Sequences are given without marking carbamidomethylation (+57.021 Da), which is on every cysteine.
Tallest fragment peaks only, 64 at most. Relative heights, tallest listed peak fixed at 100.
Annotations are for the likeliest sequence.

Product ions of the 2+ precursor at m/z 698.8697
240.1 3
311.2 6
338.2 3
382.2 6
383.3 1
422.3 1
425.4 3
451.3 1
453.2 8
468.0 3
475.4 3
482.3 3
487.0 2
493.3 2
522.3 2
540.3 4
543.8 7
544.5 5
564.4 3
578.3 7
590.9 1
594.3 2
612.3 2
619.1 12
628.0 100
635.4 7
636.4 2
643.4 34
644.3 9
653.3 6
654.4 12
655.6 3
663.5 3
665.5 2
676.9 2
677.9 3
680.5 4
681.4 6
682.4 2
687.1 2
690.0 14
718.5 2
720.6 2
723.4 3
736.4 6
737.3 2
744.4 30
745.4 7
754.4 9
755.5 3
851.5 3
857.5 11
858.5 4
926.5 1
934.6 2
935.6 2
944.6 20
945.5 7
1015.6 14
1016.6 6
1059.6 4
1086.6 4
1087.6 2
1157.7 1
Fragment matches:
b3	240.1
b4	311.2
y2	338.2
b5	382.2
b5+i	383.3
a6	425.4
b6	453.2
y3	475.4
b7-H2O	522.3
b7	540.3
y10²⁺	543.8
y12-H2O²⁺	619.1
y12²⁺	628.0
b8-H2O	635.4
b8-H2O+i	636.4
y5	643.4
y5+i	644.3
b8	653.3
y13-H2O²⁺	654.4
y13²⁺	663.5
prec-H2O²⁺	690.0
b9-H2O	736.4
b9-H2O+i	737.3
y6	744.4
y6+i	745.4
b9	754.4
b9+i	755.5
b10	851.5
y7	857.5
y7+i	858.5
y8-H2O	926.5
y8	944.6
y8+i	945.5
y9	1015.6
y9+i	1016.6
b12	1059.6
y10	1086.6
y10+i	1087.6
Shortlist:
1. AAPAAASLTPAHYR	99%
Modified residues: none
Theoretical neutral mass: 1395.7259 Da
Mass error: -0.8 ppm
Share of listed intensity explained: 85%
Cleavages seen: 12 of 13
Order taken from the database: Y13-R14

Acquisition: The sample was obtained from Chlamydomonas reinhardtii. Experimental condition: run type: fraction series; strain: UTEX 2337 (cell wall-less); material: whole cells; extract: nuclear extract (CelLytic PN kit); method: size exclusion fractionation (BioSep-SEC-s4000), Orbitrap Fusion; fraction: 27. Digest: trypsin. The fragment scans are low resolution (about ±0.5 m/z).